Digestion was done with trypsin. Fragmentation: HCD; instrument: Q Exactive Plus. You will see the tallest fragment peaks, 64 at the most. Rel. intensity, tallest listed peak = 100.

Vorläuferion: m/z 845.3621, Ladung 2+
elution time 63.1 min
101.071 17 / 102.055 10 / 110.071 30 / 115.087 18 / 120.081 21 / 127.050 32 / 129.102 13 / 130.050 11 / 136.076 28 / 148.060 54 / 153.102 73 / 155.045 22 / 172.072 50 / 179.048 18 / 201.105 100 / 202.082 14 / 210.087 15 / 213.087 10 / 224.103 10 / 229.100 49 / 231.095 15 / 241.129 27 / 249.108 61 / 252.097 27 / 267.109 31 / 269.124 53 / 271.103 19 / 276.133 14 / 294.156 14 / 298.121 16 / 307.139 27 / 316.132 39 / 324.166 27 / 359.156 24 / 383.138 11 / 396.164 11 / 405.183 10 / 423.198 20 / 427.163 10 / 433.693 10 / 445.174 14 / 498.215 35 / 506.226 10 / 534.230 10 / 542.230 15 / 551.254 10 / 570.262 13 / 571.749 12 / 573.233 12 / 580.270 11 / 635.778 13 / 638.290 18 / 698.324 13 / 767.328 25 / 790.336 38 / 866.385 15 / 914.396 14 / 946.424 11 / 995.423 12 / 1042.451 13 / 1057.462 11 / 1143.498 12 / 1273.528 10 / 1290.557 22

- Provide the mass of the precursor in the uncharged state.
  Evaluating 2 × (m/z − 1.00728) gives 1688.710 Da.

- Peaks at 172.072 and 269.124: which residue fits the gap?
  Difference 97.052, in line with proline (P) (residue mass 97.053).

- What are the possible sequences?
  GNPMSEQGVHEFQTE, confident

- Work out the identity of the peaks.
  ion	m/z
y2	249.108
y1	148.060
b3	269.124
b2	172.072
internal PMS	316.132
y6	790.336
Imm-H	110.071
b3-NH3	252.097
a3	241.129
y3-H2O	359.156
b2-NH3	155.045
y11	1290.557
Imm-F	120.081
internal GVHE	423.198
Imm-Q	101.071
internal PMS-H2O	298.121
y2-H2O	231.095
internal GVH	294.156
internal PMSE	445.174
internal PMSEQ	573.233
b4-NH3	383.138
y9-NH3	1057.462
y1-H2O	130.050
y8	946.424
Imm-E	102.055
y4-H2O	506.226
y11-NH3	1273.528

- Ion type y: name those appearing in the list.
  y1, y2, y6, y8 and y11.